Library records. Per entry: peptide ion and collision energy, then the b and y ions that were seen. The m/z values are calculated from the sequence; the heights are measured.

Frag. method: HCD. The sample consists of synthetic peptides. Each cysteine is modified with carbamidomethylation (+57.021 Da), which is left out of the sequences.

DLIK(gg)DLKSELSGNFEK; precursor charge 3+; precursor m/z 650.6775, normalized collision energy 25
147.11 [5] [y1] 229.12 [60] [b2] 276.16 [2] [y2] 341.16 [2] [y6++] 342.20 [18] [b3] 397.71 [6] [y7++]
423.22 [3] [y3] 470.78 [8] [b7++] 505.74 [3] [y9++] 514.29 [5] [b8++] 537.27 [4] [y4] 569.79 [21] [y10++]
578.81 [21] [b9++] 584.34 [12] [b4] 594.29 [21] [y5] 626.33 [32] [y11++] 635.36 [21] [b10++] 678.87 [7] [b11++]
681.32 [58] [y6] 683.85 [30] [y12++] 699.37 [10] [b5] 707.38 [1] [b12++] 764.40 [1] [b13++] 794.40 [35] [y7]
804.92 [100] [y13++] 812.45 [9] [b6] 837.94 [2] [b14++] 861.46 [72] [y14++] 902.46 [2] [b15++] 923.45 [6] [y8]
940.55 [4] [b7] 1010.48 [22] [y9] 1027.58 [2] [b8] 1138.57 [1] [y10] 1156.62 [4] [b9]

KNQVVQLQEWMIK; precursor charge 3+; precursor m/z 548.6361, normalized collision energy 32
147.11 [25] [y1] 235.64 [4] [b4++] 243.15 [6] [b2] 260.20 [27] [y2] 285.17 [15] [b5++] 349.20 [11] [b6++]
371.20 [26] [b3] 391.24 [27] [y3] 405.75 [4] [b7++] 417.71 [4] [y6++] 470.27 [100] [b4] 474.25 [2] [y7++]
534.30 [4] [b9++] 569.34 [89] [b5] 577.32 [42] [y4] 697.40 [60] [b6] 706.36 [58] [y5] 810.48 [12] [b7]
834.42 [62] [y6] 947.50 [52] [y7] 1067.58 [6] [b9] 1075.56 [12] [y8]

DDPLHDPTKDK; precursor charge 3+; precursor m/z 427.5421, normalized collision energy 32
147.11 [23] [y1] 231.06 [44] [b2] 262.14 [32] [y2] 294.67 [53] [y5++] 328.11 [3] [b3] 352.18 [3] [y6++]
390.23 [15] [y3] 420.71 [92] [y7++] 477.26 [34] [y8++] 491.28 [23] [y4] 525.78 [71] [y9++] 578.26 [5] [b5]
583.30 [3] [y10++] 588.34 [100] [y5] 693.28 [6] [b6] 703.36 [34] [y6] 840.42 [32] [y7] 953.51 [6] [y8]

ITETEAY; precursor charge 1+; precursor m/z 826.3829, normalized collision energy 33
182.08 [55] [y1] 215.14 [100] [b2] 253.12 [55] [y2] 344.18 [38] [b3] 445.23 [37] [b4] 574.27 [16] [b5]
645.31 [11] [b6]

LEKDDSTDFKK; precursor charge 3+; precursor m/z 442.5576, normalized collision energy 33
147.11 [82] [y1] 211.64 [36] [y3++] 243.13 [36] [b2] 243.63 [1] [b4++] 269.16 [8] [y4++] 275.21 [57] [y2]
301.15 [7] [b5++] 319.68 [15] [y5++] 344.66 [5] [b6++] 363.20 [11] [y6++] 371.23 [3] [b3] 420.71 [5] [y7++]
422.28 [100] [y3] 478.22 [8] [y8++] 486.26 [12] [b4] 526.23 [2] [b9++] 537.30 [79] [y4] 542.27 [55] [y9++]
590.28 [2] [b10++] 601.28 [18] [b5] 606.79 [31] [y10++] 638.35 [37] [y5] 688.31 [13] [b6] 725.38 [30] [y6]
789.36 [2] [b7] 840.41 [25] [y7] 904.39 [6] [b8] 955.44 [69] [y8]

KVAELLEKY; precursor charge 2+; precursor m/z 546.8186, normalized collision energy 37
182.08 [27] [y1] 228.17 [14] [b2] 299.21 [9] [b3] 310.18 [100] [y2] 428.25 [18] [b4] 439.22 [23] [y3]
541.33 [27] [b5] 552.30 [14] [y4] 654.42 [18] [b6] 665.39 [14] [y5] 783.46 [14] [b7] 865.47 [23] [y7]
964.53 [9] [y8]

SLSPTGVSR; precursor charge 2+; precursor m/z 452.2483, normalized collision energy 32
175.12 [6] [y1] 201.12 [48] [b2] 260.15 [2] [y5++] 262.15 [6] [y2] 288.16 [9] [b3] 308.67 [46] [y6++]
352.19 [7] [y7++] 361.22 [5] [y3] 418.24 [36] [y4] 519.29 [48] [y5] 616.34 [90] [y6] 703.37 [100] [y7]

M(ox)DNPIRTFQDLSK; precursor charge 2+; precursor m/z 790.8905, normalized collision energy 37
147.11 [54] [y1] 234.14 [100] [y2] 263.07 [33] [b2] 347.23 [33] [y3] 377.11 [24] [b3] 422.70 [4] [b7++]
462.26 [14] [y4] 474.17 [2] [b4] 560.27 [2] [b9++] 590.31 [4] [y5] 602.84 [10] [y10++] 617.78 [6] [b10++]
659.86 [22] [y11++] 717.37 [3] [y12++] 737.38 [4] [y6] 743.35 [4] [b6] 838.43 [6] [y7] 844.40 [4] [b7]
991.47 [7] [b8] 994.53 [8] [y8] 1107.62 [4] [y9] 1119.53 [3] [b9] 1204.67 [19] [y10] 1234.55 [37] [b10]
1318.71 [3] [y11] 1347.64 [3] [b11] 1433.74 [2] [y12]

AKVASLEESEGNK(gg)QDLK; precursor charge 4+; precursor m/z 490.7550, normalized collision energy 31
147.11 [59] [y1] 200.14 [22] [b2] 260.20 [100] [y2] 285.68 [4] [b6++] 299.21 [11] [b3] 350.21 [6] [b7++]
370.24 [15] [b4] 373.21 [7] [y5++] 375.22 [40] [y3] 430.24 [17] [y6++] 457.28 [73] [b5] 458.75 [41] [y7++]
503.28 [44] [y4] 523.27 [19] [y8++] 566.78 [65] [y9++] 570.36 [52] [b6] 631.30 [30] [y10++] 695.83 [20] [y11++]
699.40 [19] [b7] 745.42 [27] [y5] 828.45 [4] [b8] 859.46 [18] [y6] 916.48 [69] [y7] 1045.53 [13] [y8]
1132.56 [15] [y9]